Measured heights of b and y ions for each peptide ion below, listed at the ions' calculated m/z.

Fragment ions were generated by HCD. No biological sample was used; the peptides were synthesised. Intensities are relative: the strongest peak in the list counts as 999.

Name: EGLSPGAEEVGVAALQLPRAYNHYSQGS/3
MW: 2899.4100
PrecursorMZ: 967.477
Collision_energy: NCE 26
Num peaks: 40
187.071 174 b2
291.130 37 y3
300.155 215 b3
378.162 60 y4
387.187 212 b4
541.225 63 y5
612.299 56 b7
640.294 78 y11^2+
678.284 67 y6
696.836 40 y12^2+
741.341 41 b8
760.866 38 y13^2+
792.327 37 y7
817.408 52 y14^2+
852.926 115 y15^2+
870.384 24 b9
888.445 179 y16^2+
937.979 74 y17^2+
966.490 520 y18^2+
969.452 24 b10
973.521 15 b20^2+
1016.024 207 y19^2+
1026.427 28 y9
1055.052 18 b21^2+
1080.545 189 y20^2+
1125.542 19 b12
1145.067 242 y21^2+
1180.585 98 y22^2+
1180.603 98 b23^2+
1182.529 15 y10
1209.096 152 y23^2+
1257.622 999 y24^2+
1267.616 64 b14
1279.581 141 y11
1301.138 130 y25^2+
1392.666 44 y12
1520.724 30 y13
1633.808 41 y14
1704.845 28 y15
1931.972 18 y18

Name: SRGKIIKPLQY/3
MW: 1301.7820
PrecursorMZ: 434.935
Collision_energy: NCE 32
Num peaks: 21
182.081 801 y1
215.132 62 b4^2+
244.140 90 b2
271.674 241 b5^2+
301.162 55 b3
310.140 51 y2
328.216 155 b6^2+
392.264 300 b7^2+
429.257 999 b4
440.790 222 b8^2+
497.332 432 b9^2+
520.277 112 y4
530.332 16 y9^2+
542.341 271 b5
561.361 169 b10^2+
648.372 90 y5
655.425 269 b6
761.456 34 y6
783.520 356 b7
880.573 7 b8
993.657 8 b9

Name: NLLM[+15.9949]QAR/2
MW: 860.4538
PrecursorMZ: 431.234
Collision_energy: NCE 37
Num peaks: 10
175.119 999 y1
228.134 540 b2
246.156 295 y2
261.129 174 y4^2+
317.671 51 y5^2+
341.218 165 b3
374.213 840 y6^2+
374.215 840 y3
521.250 917 y4
634.334 743 y5

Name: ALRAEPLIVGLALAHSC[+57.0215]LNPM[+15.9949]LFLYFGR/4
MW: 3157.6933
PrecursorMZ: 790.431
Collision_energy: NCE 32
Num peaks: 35
175.119 127 y1
185.128 49 b2
232.140 47 y2
319.685 56 b6^2+
376.227 38 b7^2+
379.209 164 y3
432.769 141 b8^2+
482.303 38 b9^2+
510.814 136 b10^2+
541.309 100 b5
542.272 387 y4
567.356 78 b11^2+
580.302 862 y9^2+
602.874 74 b12^2+
638.362 33 b6
655.356 396 y5
693.866 32 y11^2+
694.935 34 b14^2+
751.446 335 b7
763.464 66 b15^2+
802.425 536 y6
803.425 258 y21^3+
806.980 93 b16^2+
864.530 301 b8
886.996 221 b17^2+
915.509 405 y7
943.538 207 b18^2+
963.599 68 b9
1000.559 999 b19^2+
1020.620 123 b10
1062.544 92 y8
1098.558 73 y19^2+
1122.603 49 b21^2+
1159.597 110 y9
1388.862 44 b14

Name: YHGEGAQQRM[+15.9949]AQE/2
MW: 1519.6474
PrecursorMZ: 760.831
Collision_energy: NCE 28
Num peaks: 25
276.119 40 y2
301.130 999 b2
347.156 7 y3
358.151 94 b3
487.194 148 b4
494.192 15 y4
544.215 35 b5
587.757 28 b10^2+
610.770 37 y11^2+
615.252 85 b6
623.275 82 b11^2+
650.293 59 y5
679.299 483 y12^2+
687.304 454 b12^2+
743.311 745 b7
778.351 59 y6
871.369 45 b8
906.410 58 y7
977.447 28 y8
1027.470 23 b9
1034.468 142 y9
1163.511 52 y10
1174.506 9 b10
1220.532 629 y11
1245.543 33 b11

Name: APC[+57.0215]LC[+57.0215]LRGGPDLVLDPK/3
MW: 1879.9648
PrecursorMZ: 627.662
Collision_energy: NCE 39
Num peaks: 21
147.113 199 y1
169.097 68 b2
244.166 999 y2
329.128 77 b3
359.193 22 y3
442.212 13 b4
472.277 14 y4
541.765 5 b10^2+
571.345 9 y5
599.279 58 b11^2+
655.821 29 b12^2+
684.429 8 y6
715.327 5 b6
720.387 8 y13^2+
776.929 13 y14^2+
856.945 20 y15^2+
871.428 16 b7
985.471 8 b9
1010.552 4 y10
1166.653 10 y11
1409.703 4 b13

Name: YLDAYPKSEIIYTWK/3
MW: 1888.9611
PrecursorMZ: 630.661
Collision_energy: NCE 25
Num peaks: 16
147.113 90 y1
277.155 202 b2
333.192 35 y2
392.182 68 b3
434.240 22 y3
463.219 20 b4
597.303 68 y4
632.850 249 y10^2+
710.387 58 y5
714.382 121 y11^2+
749.901 136 y12^2+
807.414 999 y13^2+
863.956 153 y14^2+
1039.546 30 y8
1180.589 21 b10
1264.694 28 y10